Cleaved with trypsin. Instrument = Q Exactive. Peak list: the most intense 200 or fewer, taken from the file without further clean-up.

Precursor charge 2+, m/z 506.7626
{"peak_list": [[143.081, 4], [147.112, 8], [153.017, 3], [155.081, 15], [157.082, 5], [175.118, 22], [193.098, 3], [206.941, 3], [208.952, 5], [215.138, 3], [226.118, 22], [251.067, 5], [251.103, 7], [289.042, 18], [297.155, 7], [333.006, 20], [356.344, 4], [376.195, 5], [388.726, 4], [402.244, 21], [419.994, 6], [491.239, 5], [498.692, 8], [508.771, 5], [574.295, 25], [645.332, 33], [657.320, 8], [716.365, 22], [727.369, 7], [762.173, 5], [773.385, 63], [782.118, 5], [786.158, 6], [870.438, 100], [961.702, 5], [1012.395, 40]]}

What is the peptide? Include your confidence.
AAPGAAGN(deam)GAVR (0.98)

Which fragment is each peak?
- y1+, 175.118
- y4+, 402.244
- y6+, 574.295
- y7+, 645.332
- y8+, 716.365
- y9+, 773.385
- y10+, 870.438
- b2+, 143.081
- b4+, 297.155
- int. PG, 155.081
- int. APG, 226.118